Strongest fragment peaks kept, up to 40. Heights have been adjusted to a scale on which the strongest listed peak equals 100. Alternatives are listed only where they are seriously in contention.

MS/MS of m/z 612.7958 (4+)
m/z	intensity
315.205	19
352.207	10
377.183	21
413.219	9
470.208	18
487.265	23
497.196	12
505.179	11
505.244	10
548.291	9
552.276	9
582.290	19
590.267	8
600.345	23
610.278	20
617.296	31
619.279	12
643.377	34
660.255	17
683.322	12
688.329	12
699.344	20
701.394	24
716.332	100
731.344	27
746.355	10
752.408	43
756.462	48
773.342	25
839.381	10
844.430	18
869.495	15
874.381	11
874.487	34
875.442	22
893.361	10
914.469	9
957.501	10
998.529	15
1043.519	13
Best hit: IC[Propionamide]ANHYITPMM[Oxidation]ELKPNAGSDR (confidence 80%); or IC[Propionamide]ANHYITPM[Oxidation]MELKPNAGSDR (confidence 20%)
Protein match: Ran-specific GTPase-activating protein (RANBP1, P43487); Position in protein: 98-118; Measured neutral mass: 2447.154 Da
Explained peaks, assuming the first:
| m/z | ion |
|---|---|
| 377.183 | y3 |
| 497.196 | internal C[Propionamide]ANH |
| 505.179 | internal PMM[Oxidation]E |
| 505.244 | y5 |
| 610.278 | b5 |
| 617.296 | y11(2+) |
| 619.279 | y6 |
| 699.344 | y13-CH4SO(2+) |
| 716.332 | y7 |
| 731.344 | y13(2+) |
| 746.355 | internal PMM[Oxidation]ELK |
| 773.342 | b6 |
| 844.430 | y8 |
| 957.501 | y9 |

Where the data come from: Species sampled: Homo sapiens. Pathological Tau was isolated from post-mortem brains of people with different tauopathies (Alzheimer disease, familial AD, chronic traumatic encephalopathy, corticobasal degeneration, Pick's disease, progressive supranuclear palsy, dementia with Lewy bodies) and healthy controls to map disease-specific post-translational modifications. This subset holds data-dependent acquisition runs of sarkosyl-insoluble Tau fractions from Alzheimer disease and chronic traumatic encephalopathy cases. Experimental condition: material: cerebral cortex; clinical group: Alzheimer disease; extract: sarkosyl-insoluble fraction. Proteolysis was carried out with trypsin. Mass spectrometer: timsTOF Pro.